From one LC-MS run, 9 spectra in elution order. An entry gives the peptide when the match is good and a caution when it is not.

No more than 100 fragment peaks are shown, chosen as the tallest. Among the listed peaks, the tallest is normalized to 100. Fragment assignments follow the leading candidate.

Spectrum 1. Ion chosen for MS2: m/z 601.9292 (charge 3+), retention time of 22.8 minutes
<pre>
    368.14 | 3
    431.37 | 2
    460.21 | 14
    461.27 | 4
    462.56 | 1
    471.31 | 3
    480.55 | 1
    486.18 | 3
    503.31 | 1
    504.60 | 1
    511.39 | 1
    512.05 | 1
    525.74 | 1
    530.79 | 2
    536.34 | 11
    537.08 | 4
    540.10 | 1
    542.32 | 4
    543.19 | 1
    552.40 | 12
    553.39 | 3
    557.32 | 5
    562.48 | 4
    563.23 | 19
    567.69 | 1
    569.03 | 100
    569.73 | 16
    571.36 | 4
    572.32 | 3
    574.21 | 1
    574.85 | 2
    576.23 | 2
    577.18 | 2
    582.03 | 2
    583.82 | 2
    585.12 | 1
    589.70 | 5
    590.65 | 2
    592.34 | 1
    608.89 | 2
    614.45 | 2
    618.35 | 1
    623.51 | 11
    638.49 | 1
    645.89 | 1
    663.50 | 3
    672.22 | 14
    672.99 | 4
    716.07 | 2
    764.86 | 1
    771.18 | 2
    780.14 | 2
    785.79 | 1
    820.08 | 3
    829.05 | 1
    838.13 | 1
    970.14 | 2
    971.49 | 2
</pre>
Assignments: 471.31 (y_4), 368.14 (y_6++), 672.22 (y_12++), 460.21 (b_4), 557.32 (b_5), 431.37 (y_8-H3PO4++), 623.51 (y_12-H3PO4++ or y_11++), 569.03 (precursor-H3PO4+++), 461.27 (b_4 isotope)
Possible sequences:
1) RSTDPGTEGS(+79.97)PS(+79.97)PVKK with an M+1 precursor (55%)
2) RSTDPGT(+79.97)EGSPS(+79.97)PVKK with an M+1 precursor (20%)
3) RSTDPGT(+79.97)EGS(+79.97)PSPVKK with an M+1 precursor (5%)

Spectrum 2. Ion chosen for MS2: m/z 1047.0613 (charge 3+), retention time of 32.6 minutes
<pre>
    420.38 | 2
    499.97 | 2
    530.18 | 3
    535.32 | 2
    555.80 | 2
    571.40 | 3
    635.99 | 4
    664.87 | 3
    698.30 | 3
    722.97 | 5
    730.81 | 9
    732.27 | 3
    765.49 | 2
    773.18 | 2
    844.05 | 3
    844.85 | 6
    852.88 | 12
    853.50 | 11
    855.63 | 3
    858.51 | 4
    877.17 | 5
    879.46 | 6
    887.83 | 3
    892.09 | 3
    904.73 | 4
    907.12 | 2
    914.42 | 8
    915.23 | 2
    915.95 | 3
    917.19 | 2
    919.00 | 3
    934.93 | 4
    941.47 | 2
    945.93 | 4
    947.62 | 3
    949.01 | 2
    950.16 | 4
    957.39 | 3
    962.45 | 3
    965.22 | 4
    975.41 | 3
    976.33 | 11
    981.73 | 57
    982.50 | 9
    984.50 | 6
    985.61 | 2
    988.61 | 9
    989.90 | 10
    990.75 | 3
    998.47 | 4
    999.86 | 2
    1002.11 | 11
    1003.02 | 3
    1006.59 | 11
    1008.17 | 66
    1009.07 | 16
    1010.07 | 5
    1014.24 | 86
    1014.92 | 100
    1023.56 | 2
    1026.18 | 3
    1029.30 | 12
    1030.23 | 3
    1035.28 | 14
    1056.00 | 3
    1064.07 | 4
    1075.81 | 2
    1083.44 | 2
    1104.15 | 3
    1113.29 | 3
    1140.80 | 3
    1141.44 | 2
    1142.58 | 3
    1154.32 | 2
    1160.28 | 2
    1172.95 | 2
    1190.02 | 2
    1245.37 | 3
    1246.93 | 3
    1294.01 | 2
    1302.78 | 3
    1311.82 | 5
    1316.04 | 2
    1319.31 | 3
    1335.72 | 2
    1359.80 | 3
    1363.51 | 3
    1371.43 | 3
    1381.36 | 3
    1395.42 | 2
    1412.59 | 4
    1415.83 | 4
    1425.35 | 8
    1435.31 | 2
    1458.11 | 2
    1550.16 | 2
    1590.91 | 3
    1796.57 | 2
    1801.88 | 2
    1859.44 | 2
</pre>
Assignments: 420.38 (y_4), 535.32 (y_5), 698.30 (y_6), 914.42 (y_8), 1029.30 (y_9), 1412.59 (y_24++), 858.51 (b_8), 730.81 (b_13++), 852.88 (b_15++), 941.47 (y_17-H3PO4++), 1363.51 (y_24-H3PO4++), 915.95 (b_17-H3PO4++), 1006.59 (b_18-H3PO4++), 1064.07 (b_19-H3PO4++), 981.73 (y_17-H2O++ or y_17-NH3++), 1014.24 (precursor-H3PO4+++), 915.23 (y_8 isotope), 1030.23 (y_9 isotope)
Possible sequences:
1) ANEGKKETWDTAEEDS(+79.97)GT(+79.97)DSEYDESGK with an M+1 precursor (70%)
2) ANEGKKETWDT(+79.97)AEEDS(+79.97)GTDSEYDESGK with an M+1 precursor (15%)
Taxon: Mus musculus

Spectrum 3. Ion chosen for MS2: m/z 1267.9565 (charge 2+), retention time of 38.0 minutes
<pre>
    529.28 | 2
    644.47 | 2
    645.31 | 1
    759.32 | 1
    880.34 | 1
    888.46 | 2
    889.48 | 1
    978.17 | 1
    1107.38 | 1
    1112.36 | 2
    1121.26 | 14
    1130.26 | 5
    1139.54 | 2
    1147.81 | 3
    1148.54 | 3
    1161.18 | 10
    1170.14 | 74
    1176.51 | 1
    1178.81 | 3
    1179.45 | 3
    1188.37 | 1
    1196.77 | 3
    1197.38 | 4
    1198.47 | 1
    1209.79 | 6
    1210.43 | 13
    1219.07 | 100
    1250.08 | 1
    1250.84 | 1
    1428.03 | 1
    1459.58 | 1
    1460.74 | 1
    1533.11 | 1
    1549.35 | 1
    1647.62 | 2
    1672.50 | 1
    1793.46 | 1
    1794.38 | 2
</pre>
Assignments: 888.46 (y_7), 1647.62 (b_12), 1459.58 (y_12-H3PO4), 880.34 (b_7-H3PO4), 1176.51 (b_9-H3PO4), 1793.46 (b_14-H3PO4), 1219.07 (precursor-H3PO4++), 889.48 (y_7 isotope), 1460.74 (y_12-H3PO4 isotope)
Possible sequences:
1) RRTS(+79.97)S(+79.97)DDES(+79.97)EEDEDDLLQR (45%)
2) RRT(+79.97)S(+79.97)SDDES(+79.97)EEDEDDLLQR (20%)
3) RRT(+79.97)SS(+79.97)DDES(+79.97)EEDEDDLLQR (15%)
Taxon: Mus musculus

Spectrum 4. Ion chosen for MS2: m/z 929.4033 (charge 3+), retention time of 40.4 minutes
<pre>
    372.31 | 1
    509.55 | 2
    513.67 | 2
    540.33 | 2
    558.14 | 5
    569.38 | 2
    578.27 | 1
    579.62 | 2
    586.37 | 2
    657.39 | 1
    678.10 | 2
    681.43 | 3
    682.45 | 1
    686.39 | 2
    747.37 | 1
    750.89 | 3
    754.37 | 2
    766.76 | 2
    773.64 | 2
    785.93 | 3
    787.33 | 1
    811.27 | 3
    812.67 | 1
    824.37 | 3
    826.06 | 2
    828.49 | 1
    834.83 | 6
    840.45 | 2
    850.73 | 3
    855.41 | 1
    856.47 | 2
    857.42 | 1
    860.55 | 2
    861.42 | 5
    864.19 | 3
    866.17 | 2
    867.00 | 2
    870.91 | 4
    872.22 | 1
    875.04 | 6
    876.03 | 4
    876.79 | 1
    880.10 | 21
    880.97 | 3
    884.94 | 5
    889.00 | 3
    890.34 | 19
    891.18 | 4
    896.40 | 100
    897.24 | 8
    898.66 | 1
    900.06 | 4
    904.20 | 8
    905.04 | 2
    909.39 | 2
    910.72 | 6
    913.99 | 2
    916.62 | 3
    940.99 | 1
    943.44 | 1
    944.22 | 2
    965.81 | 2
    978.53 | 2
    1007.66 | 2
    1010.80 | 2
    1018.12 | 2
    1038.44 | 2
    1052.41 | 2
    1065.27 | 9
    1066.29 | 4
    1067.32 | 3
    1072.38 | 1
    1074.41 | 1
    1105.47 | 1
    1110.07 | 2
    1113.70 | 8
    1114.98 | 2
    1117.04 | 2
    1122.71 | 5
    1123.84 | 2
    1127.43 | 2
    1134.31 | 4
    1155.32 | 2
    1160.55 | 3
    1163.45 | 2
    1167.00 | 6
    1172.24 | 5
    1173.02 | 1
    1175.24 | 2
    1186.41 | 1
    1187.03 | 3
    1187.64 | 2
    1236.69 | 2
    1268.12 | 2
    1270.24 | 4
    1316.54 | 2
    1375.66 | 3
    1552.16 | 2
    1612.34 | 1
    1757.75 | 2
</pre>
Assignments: 681.43 (y_5), 686.39 (y_11++), 750.89 (y_12++), 558.14 (b_5), 880.10 (b_15++), 1052.41 (b_18++), 916.62 (y_15-H3PO4++), 1122.71 (y_19-H3PO4++), 540.33 (b_5-H2O), 1065.27 (y_18-H3PO4++ or y_17++), 896.40 (precursor-H3PO4+++), 682.45 (y_5 isotope)
Possible sequences:
1) VSQKDPVTYVS(+79.97)ETDEDDDFVC(+57.02)KK with an M+2 precursor (85%)
2) VSQKDPVTYVSET(+79.97)DEDDDFVC(+57.02)KK with an M+2 precursor (10%)
Taxon: Mus musculus

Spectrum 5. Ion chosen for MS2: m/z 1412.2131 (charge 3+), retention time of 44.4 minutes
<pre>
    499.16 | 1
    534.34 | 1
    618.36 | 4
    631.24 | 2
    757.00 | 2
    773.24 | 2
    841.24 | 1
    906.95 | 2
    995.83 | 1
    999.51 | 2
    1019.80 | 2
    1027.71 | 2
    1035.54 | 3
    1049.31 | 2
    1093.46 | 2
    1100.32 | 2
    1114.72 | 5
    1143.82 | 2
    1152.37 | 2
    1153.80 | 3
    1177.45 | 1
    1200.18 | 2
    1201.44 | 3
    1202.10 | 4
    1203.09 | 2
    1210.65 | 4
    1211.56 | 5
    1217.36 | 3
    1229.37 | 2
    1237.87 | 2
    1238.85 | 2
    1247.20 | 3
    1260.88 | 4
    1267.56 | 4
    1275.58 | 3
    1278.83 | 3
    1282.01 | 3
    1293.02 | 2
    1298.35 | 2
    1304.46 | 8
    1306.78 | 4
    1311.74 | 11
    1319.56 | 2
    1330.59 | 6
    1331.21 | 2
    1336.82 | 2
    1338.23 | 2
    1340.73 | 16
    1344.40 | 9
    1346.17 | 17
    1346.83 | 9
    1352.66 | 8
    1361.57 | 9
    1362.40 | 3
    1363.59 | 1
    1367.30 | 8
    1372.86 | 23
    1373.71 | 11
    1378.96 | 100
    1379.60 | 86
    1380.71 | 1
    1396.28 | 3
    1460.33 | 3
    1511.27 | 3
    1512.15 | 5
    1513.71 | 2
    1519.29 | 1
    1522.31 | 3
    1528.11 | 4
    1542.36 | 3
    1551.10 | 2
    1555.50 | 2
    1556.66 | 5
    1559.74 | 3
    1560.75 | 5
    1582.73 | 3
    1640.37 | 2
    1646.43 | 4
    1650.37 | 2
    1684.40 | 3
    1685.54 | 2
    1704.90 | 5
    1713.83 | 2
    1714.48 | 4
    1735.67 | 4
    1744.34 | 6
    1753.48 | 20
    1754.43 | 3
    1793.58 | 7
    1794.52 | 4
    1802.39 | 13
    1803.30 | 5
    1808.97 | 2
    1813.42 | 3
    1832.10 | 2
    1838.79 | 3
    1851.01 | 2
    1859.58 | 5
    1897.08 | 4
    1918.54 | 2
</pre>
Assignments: 618.36 (y_5), 1201.44 (y_20++), 1802.39 (y_30++), 1304.46 (b_23++), 1361.57 (b_24++), 1704.90 (y_29-H3PO4++), 1311.74 (y_34-H3PO4+++), 1396.28 (b_25-H3PO4++), 1511.27 (b_27-H3PO4++), 1344.40 (y_11 or y_34+++), 1753.48 (y_29++ or y_30-H3PO4++), 1378.96 (precursor-H3PO4+++)
Possible sequences:
1) MAGQEIPEEGREVEEFSEEEDADDS(+79.97)DDS(+79.97)EAEKQSQK with an M+2 precursor (35%)
2) MAGQEIPEEGREVEEFSEEEDADDS(+79.97)DDSEAEKQS(+79.97)QK with an M+2 precursor (25%)
3) MAGQEIPEEGREVEEFSEEEDADDSDDS(+79.97)EAEKQS(+79.97)QK with an M+2 precursor (15%)
4) MAGQ(+0.98)EIPEEGREVEEFSEEEDADDS(+79.97)DDS(+79.97)EAEKQSQK with an M+1 precursor (5%)

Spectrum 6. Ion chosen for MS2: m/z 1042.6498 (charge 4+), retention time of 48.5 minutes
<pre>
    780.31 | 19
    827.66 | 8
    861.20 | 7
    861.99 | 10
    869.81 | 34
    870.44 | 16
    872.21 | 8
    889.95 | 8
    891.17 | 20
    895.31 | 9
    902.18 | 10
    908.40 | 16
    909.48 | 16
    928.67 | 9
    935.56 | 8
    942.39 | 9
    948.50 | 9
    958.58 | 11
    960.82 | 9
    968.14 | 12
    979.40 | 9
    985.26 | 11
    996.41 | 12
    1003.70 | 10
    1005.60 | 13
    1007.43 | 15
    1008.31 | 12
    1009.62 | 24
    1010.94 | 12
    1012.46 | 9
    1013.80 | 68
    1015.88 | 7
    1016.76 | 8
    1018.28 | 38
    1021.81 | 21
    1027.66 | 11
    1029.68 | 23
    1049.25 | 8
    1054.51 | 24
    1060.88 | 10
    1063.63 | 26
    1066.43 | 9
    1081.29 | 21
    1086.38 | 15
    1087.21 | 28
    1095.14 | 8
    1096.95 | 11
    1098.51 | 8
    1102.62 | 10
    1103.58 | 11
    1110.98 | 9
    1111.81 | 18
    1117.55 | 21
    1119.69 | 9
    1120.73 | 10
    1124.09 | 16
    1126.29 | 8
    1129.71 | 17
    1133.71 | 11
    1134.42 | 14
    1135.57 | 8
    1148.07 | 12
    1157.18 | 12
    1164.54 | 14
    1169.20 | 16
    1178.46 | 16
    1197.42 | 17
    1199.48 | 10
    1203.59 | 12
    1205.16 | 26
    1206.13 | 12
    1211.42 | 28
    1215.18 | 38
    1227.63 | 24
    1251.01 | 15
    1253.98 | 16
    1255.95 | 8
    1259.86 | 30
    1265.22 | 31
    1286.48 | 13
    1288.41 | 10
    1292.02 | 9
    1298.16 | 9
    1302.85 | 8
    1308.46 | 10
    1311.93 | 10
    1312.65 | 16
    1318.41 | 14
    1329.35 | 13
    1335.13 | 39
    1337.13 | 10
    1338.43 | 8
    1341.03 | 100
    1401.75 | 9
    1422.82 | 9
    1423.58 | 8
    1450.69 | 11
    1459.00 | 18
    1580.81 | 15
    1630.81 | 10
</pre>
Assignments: 780.31 (y_6), 908.40 (y_7), 1007.43 (y_8), 1199.48 (b_9), 827.66 (b_13++), 1063.63 (b_17++), 1164.54 (b_19++), 1215.18 (b_20++), 1337.13 (b_22++), 1401.75 (b_23++), 1459.00 (b_24++), 1630.81 (b_27++), 1018.28 (precursor-H3PO4++++), 1008.31 (y_8 isotope)
Possible sequences:
1) RC(+57.02)DVQEDS(+79.97)EGS(+79.97)ETDDNKDSTPFEDN(+0.98)EVQDEFLEK (20%)
2) RC(+57.02)DVQEDS(+79.97)EGS(+79.97)ETDDNKDSTPFEDNEVQDEFLEK with an M+1 precursor (20%)
3) RC(+57.02)DVQEDS(+79.97)EGSETDDNKDST(+79.97)PFEDNEVQDEFLEK with an M+1 precursor (10%)
4) RC(+57.02)DVQEDSEGS(+79.97)ETDDNKDST(+79.97)PFEDNEVQDEFLEK with an M+1 precursor (5%)

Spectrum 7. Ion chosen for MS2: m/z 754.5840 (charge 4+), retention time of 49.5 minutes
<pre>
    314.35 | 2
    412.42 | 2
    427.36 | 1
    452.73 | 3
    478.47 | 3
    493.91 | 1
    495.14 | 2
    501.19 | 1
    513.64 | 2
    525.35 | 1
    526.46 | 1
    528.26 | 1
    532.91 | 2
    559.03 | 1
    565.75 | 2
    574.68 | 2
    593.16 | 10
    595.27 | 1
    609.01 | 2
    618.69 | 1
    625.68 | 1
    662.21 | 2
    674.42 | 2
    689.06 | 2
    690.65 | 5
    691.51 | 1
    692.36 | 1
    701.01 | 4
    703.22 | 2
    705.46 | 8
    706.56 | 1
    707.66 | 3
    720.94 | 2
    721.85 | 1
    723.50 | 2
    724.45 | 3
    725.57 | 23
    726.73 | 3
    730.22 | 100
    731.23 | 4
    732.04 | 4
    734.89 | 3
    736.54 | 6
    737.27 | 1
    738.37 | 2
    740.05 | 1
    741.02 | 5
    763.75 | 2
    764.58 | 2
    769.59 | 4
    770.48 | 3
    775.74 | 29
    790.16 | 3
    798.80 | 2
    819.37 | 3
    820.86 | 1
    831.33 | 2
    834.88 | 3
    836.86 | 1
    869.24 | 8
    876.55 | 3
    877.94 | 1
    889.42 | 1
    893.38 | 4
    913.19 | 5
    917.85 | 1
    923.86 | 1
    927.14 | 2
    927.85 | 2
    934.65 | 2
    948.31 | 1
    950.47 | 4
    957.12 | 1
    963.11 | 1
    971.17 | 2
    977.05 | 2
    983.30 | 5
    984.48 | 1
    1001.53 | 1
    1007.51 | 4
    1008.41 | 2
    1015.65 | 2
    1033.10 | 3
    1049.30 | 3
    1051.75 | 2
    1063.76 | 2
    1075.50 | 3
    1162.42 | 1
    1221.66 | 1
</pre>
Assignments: 819.37 (y_6), 950.47 (y_7), 1007.51 (y_17++), 775.74 (y_20+++), 927.14 (b_16++), 1033.10 (b_18++), 593.16 (b_5-H3PO4), 730.22 (precursor-H3PO4++++)
Possible sequences:
1) S(+79.97)RSLS(+79.97)PGRTSGTFDNEIVMMNHVYR with an M+1 precursor (45%)
2) SRS(+79.97)LS(+79.97)PGRTSGTFDNEIVMMNHVYR with an M+1 precursor (30%)
3) S(+79.97)RS(+79.97)LSPGRTSGTFDNEIVMMNHVYR with an M+1 precursor (10%)
Taxon: Mus musculus

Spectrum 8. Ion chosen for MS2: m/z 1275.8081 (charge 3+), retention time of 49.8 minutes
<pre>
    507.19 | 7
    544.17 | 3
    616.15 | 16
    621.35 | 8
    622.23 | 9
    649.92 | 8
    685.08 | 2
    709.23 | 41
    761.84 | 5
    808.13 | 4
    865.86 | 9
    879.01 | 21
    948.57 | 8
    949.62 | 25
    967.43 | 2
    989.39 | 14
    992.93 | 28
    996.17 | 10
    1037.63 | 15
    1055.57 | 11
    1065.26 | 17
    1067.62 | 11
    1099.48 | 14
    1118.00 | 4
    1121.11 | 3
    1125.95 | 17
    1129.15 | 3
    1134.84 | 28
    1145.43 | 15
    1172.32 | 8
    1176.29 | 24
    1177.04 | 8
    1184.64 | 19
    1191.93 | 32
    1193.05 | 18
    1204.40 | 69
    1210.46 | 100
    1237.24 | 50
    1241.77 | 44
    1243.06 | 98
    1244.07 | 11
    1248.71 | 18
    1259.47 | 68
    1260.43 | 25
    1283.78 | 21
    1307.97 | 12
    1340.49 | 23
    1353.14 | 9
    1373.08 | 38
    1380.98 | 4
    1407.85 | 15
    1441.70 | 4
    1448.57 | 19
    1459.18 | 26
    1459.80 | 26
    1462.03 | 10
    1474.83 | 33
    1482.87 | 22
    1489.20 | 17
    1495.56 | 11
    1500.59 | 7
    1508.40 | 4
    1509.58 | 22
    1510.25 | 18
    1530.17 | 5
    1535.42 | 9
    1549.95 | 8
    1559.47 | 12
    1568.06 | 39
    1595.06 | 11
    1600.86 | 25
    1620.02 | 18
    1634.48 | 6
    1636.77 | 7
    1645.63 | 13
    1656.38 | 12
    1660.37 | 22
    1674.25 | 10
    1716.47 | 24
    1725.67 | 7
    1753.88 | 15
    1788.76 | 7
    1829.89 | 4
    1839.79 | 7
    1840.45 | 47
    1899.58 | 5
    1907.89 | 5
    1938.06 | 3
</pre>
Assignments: none
Possible sequences: unidentified

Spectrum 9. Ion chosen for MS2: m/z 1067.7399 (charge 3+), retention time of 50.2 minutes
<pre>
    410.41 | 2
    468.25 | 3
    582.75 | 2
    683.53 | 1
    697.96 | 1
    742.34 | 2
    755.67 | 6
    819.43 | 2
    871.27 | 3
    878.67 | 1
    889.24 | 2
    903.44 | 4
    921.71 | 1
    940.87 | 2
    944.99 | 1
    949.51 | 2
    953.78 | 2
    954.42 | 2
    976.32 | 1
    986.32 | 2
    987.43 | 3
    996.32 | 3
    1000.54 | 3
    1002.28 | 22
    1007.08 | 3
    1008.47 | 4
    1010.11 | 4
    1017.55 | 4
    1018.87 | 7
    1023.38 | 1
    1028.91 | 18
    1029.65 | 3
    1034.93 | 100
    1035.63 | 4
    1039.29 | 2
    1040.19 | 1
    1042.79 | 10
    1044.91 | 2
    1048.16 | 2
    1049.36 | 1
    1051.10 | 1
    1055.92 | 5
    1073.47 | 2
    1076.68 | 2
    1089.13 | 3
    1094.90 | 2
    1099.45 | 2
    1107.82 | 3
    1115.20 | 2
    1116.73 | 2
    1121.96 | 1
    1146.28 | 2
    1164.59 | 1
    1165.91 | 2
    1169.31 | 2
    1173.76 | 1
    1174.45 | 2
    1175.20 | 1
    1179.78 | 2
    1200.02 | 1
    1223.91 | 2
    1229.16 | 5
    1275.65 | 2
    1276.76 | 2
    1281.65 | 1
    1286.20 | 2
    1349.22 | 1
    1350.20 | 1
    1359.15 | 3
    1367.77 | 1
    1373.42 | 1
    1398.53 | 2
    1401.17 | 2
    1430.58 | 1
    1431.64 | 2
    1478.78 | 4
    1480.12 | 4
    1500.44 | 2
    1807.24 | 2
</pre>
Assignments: 903.44 (y_14++), 1107.82 (y_17++), 1480.12 (y_23++), 871.27 (b_7), 1099.45 (b_9), 1002.28 (y_16-H3PO4++), 1478.78 (b_24-H3PO4++), 1042.79 (y_16-NH3++ or y_16-H2O++), 1034.93 (precursor-H3PO4+++)
Possible sequences:
1) IKYFGFDDLS(+79.97)ES(+79.97)EDDDDDDC(+57.02)QVERK with an M+1 precursor (99%)
Taxon: Mus musculus

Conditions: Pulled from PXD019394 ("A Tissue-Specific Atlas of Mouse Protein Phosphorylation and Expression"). This one is from Mus musculus. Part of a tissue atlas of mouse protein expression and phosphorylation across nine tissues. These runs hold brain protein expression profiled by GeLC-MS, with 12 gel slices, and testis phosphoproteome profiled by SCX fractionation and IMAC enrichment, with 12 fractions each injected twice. Experimental condition: run type: fraction series; material: testis; extract: phosphopeptides, SCX-IMAC enrichment; fraction: 12. Enzyme used for proteolysis: trypsin. Setup: LTQ Orbitrap, CID. Low-resolution MS/MS; allow 0.5 m/z on fragment masses.